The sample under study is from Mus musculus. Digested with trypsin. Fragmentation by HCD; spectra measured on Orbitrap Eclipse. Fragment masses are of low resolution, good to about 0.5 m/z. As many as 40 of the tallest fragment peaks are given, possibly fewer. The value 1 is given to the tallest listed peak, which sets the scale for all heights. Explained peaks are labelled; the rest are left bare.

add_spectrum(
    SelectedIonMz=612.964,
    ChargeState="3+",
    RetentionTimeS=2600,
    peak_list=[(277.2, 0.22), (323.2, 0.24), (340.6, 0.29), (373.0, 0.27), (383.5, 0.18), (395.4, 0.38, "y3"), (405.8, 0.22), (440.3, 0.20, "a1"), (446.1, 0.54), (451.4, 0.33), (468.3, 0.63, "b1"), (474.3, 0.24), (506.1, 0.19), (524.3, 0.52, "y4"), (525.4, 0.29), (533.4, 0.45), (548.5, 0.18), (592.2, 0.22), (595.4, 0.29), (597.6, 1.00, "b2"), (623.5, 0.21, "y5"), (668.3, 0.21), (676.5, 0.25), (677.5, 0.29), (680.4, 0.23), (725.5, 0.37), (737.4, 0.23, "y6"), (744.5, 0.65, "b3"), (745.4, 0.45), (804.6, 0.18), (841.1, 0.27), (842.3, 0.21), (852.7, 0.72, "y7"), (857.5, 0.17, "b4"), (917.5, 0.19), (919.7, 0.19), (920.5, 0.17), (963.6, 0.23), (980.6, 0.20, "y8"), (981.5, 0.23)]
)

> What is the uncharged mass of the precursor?
(m/z − 1.00728) × 3 = 1835.870 Da.

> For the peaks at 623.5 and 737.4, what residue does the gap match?
The residue matching the gap of 113.9 is asparagine (N), residue mass 114.0.

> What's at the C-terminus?
The residue is arginine (R).

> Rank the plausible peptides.
(+304.21)-YEM(+15.99)LQDNVEGYR - 0.99

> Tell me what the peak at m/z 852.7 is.
The ion y7 accounts for m/z 852.7: the last 7 residues (DNVEGYR), charge 1+.